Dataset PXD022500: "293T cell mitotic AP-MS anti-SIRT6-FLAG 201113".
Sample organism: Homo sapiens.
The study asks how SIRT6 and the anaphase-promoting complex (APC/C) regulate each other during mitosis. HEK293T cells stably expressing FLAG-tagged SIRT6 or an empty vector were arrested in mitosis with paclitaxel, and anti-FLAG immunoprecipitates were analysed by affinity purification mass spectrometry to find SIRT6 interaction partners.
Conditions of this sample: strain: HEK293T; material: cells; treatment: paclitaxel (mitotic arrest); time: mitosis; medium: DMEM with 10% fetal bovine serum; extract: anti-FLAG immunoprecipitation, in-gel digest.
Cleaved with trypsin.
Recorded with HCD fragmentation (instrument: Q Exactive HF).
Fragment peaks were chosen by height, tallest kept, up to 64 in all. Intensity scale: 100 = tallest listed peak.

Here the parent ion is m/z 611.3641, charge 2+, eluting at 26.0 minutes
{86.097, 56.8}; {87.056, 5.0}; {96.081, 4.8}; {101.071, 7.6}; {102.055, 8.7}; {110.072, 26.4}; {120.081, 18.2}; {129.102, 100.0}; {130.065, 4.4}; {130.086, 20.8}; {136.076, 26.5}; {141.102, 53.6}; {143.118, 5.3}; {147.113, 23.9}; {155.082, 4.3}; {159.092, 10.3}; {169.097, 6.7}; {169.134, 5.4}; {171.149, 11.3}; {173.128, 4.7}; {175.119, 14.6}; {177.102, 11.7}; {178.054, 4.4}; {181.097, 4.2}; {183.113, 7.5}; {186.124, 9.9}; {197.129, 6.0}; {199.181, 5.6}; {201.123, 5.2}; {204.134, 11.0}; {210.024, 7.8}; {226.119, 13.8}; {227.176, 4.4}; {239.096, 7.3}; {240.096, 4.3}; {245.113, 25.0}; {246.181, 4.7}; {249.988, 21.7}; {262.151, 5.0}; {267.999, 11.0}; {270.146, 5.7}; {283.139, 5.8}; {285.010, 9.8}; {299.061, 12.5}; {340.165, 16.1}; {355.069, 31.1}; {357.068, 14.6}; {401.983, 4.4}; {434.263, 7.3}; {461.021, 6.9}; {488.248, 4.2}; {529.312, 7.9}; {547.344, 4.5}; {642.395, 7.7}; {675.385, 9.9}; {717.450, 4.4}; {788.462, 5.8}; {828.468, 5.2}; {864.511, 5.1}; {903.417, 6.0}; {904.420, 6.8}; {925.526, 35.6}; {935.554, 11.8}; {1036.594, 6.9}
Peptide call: K(+57.02)TAFGIISTVK
Probability correct: 0.45
Other contenders: (+57.02)-KTAFGIISTVK, probability 0.45
Positional isomers that this scan does not fully resolve.
Protein match: Ribonuclease P protein subunit p30 (RPP30, P78346) | Protein positions: 236-246 | Neutral mass: 1220.714 Da
Fragment matches for the first candidate: {"Imm-L/I": 86.097, "Imm-F": 120.081, "y1-H2O": 129.102, "y1-NH3": 130.086, "y1": 147.113, "y2": 246.181, "b2-NH3": 270.146, "y4": 434.263, "b4-NH3": 488.248, "b10-H2O²⁺": 529.312, "y5": 547.344, "b6": 675.385, "y7": 717.450, "b7": 788.462, "y8": 864.511, "y9": 935.554, "y10": 1036.594}